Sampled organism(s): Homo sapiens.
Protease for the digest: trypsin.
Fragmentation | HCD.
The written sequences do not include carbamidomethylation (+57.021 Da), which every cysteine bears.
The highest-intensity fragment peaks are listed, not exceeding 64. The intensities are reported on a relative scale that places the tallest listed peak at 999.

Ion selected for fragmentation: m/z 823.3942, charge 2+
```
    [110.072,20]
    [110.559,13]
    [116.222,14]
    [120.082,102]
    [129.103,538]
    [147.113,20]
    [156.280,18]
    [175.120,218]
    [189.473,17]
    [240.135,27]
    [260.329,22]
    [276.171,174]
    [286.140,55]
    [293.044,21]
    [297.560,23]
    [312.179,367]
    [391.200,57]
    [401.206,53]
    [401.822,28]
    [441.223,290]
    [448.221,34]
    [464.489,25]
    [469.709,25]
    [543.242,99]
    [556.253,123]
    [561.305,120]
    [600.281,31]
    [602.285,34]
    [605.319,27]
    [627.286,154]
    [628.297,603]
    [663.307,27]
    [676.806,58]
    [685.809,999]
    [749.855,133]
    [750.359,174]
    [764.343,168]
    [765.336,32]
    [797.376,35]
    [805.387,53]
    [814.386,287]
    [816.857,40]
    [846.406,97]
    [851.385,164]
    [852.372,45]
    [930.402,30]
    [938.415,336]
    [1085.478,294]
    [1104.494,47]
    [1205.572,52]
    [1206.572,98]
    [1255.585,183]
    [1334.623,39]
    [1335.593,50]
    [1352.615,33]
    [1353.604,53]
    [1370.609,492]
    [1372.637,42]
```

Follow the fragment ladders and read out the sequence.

For precursor m/z 823.3942 and charge 2+: neutral mass 1644.774 Da.

y series (read from the C-terminus; start 19.018, water plus a proton):
y1 175.120: +156.102 = R
y2 312.179: +137.059 = H
y3 441.223: +129.044 = E
y4 556.253: +115.030 = D
y5 627.286: +71.033 = A
y6 764.343: +137.057 = H
y7 851.385: +87.042 = S
y8 938.415: +87.030 = S
y9 1085.478: +147.063 = F
y11 1255.585: +170.107 = perhaps A + V, or G + L/I (order unknown)
y12 1370.609: +115.024 = maybe D
Going from the last y ion to the whole peptide (MH+): 275.17 = perhaps F + K (order unknown)

Starting from a proton (1.007), the b series reads from the N-terminus:
b2 276.171: +275.164 = perhaps F + K (order unknown)
b3 391.200: +115.029 = maybe D
b4 448.221: +57.021 = G
b5 561.305: +113.084 = L/I
b(n) 1205.572: +644.267 = an unresolved gap
From the last b ion to the whole peptide (MH+ - H2O): 422.20 = an unresolved gap

Reading, N- to C-terminus: [275.164 Da][115.029 Da]GLFSSHADEHR (unresolved stretches are given as masses). Each L may be isoleucine.

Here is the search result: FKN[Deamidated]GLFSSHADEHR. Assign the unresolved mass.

The gap of 275.164 is FK, calculated 275.163.
The gap of 115.029 is N[Deamidated], calculated 115.027.
Whole peptide: calculated 1644.764 Da, measured 1644.774.

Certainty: 0.99
Ion assignments: 110.072 [Imm-H], 120.082 [Imm-F], 175.120 [y1], 276.171 [b2], 286.140 [internal-N[Deamidated]GL], 312.179 [y2], 391.200 [b3], 441.223 [y3], 448.221 [b4], 469.709 [y8++], 543.242 [y9++], 556.253 [y4], 561.305 [b5], 627.286 [y5], 628.297 [y11++], 676.806 [y12-H2O++], 685.809 [y12++], 749.855 [y13++], 750.359 [y13++ M+1], 764.343 [y6], 814.386 [precursor-H2O++], 851.385 [y7], 938.415 [y8], 1085.478 [y9], 1205.572 [b11], 1255.585 [y11], 1352.615 [y12-H2O], 1370.609 [y12]